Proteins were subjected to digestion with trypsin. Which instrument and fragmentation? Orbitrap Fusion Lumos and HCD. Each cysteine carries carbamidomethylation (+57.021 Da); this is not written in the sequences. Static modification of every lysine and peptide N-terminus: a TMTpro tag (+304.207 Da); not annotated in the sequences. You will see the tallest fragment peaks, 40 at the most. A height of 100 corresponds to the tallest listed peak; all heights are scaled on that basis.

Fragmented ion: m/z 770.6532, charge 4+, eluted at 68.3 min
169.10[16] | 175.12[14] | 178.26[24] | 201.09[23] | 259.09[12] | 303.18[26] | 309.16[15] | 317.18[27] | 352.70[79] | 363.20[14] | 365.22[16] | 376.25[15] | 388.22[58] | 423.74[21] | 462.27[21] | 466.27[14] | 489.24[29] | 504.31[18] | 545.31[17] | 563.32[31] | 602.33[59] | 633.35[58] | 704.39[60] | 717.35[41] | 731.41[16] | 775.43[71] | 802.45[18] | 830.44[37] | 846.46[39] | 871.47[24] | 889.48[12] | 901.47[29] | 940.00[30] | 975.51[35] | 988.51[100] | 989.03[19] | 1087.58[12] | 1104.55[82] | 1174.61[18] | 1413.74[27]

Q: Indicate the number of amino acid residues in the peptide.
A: The peptide is 28 residues long.

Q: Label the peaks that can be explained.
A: y1 at 175.12, y2 at 303.18, y4 at 489.24, y5 at 602.33, y6 at 717.35, y7 at 830.44, y8 at 901.47, y9 at 988.51, y10 at 1087.58, y11 at 1174.61, y14 at 1413.74, y19^2 at 940.00, b1 at 376.25, b2 at 504.31, b3 at 633.35, b4 at 704.39, b5 at 775.43, b6 at 846.46, b7 at 975.51, b8 at 1104.55, internal PA at 169.10, internal EA at 201.09, internal EE at 259.09, internal PPPA at 363.20, internal PPAV at 365.22, internal PPPAV at 462.27, internal PPAVT at 466.27, internal PPPAVT at 563.32

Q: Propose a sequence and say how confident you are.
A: AQEAAAEEPPPAVTPAASVSALDLGEQR
Conf.: high, 99%

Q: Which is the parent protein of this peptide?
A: Centromere protein V (Cenpv, Q9CXS4), residues 65 to 92.

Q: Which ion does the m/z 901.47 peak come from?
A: Ion y8 is the peak at m/z 901.47: the last 8 residues (ALDLGEQR), charge 1+.